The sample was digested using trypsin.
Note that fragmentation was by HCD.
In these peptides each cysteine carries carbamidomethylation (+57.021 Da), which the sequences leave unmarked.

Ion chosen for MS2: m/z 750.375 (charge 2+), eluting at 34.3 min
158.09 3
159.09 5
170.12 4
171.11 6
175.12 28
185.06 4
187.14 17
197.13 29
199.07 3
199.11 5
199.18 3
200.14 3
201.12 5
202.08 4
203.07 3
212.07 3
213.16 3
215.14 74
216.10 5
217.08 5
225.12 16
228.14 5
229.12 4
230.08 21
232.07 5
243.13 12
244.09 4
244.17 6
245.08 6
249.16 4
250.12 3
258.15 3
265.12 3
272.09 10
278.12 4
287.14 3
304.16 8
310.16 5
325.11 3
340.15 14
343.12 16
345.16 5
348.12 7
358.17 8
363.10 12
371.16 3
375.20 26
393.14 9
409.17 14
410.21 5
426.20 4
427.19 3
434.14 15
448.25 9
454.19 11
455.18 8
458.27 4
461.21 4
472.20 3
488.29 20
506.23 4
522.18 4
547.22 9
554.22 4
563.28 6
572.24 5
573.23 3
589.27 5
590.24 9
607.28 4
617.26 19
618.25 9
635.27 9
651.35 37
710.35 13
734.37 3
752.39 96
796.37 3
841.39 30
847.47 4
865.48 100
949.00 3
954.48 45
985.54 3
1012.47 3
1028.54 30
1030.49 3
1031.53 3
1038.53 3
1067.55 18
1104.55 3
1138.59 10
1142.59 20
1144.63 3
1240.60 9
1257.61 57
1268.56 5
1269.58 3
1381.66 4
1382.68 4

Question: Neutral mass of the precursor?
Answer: 1498.735 Da, found by subtracting 1.00728 from the m/z and multiplying the difference by 2.

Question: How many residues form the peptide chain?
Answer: Residues: 12.

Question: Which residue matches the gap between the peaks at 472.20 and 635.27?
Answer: Gap: 163.07 | Match: tyrosine (Y) | Residue mass: 163.06

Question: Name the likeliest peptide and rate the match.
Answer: EIDNYLTYIAER, probability 99%

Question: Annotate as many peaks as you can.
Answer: y1-NH3 158.09; y1 175.12; int(ID-CO) 201.12; int(DN-CO) 202.08; a2 215.14; b2-H2O 225.12; int(ID) 229.12; int(DN) 230.08; b2 243.13; int(NY-CO) 250.12; int(TY) 265.12; int(NY) 278.12; y2-NH3 287.14; y2 304.16; b3-H2O 340.15; y3 375.20; int(DNY) 393.14; b4-H2O 454.19; b4-NH3 455.18; b4 472.20; y4 488.29; int(IDNY) 506.23; y9-NH3^2 563.28; a5 607.28; b5-H2O 617.26; b5 635.27; y5 651.35; y6 752.39; y7-H2O 847.47; y7 865.48; b8 1012.47; y8 1028.54; y9 1142.59; y10-NH3 1240.60; y10 1257.61
Likely co-fragmented peptide: SDCAIIMFDVSSR (2+, m/z 750.85): b2 203.07; b3 363.10; b4 434.14; y4 448.25; b5 547.22; y6 710.35; y7 841.39; y8 954.48; y9 1067.55; y10 1138.59